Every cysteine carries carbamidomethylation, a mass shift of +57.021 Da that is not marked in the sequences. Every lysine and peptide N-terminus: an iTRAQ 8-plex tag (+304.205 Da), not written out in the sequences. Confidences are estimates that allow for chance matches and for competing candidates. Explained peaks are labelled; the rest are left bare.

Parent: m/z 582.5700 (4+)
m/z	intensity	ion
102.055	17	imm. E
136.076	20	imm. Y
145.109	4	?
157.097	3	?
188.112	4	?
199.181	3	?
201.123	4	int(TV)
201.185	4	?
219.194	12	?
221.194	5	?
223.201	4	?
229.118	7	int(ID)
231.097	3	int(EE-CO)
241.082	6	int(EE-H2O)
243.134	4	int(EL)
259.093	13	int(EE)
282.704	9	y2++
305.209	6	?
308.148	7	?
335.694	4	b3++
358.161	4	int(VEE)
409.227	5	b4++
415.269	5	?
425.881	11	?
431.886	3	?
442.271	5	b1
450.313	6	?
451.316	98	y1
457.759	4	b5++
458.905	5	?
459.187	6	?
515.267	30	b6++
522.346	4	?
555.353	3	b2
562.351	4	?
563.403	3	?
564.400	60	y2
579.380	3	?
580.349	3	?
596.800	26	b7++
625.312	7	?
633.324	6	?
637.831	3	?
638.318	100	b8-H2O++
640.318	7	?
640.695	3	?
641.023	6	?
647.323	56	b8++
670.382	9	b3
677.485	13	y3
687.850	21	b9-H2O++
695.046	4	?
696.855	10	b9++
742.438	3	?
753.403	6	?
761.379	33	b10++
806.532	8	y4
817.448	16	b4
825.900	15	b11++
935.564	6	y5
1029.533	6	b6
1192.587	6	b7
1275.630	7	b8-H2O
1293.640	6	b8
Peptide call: HIDFPDYTVEELLK (very high, 99%)
Modified residues: only the fixed ones
Theoretical neutral mass: 2326.2670 Da
Precursor error: -6.9 ppm
Cleavages seen: 13 of 13
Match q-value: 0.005
Protein: Rubisco expression protein (cbbX, A0A6B9XT36)
Protein's organism: Phaeodactylum tricornutum
Specificity: one end was not made by the enzyme
Order taken from the database: none

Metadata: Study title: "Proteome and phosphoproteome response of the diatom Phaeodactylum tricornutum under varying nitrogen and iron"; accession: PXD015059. The sample originates from Phaeodactylum tricornutum. Experimental condition: material: cells. The sample was digested using trypsin. Instrument for these spectra: LTQ Orbitrap Velos.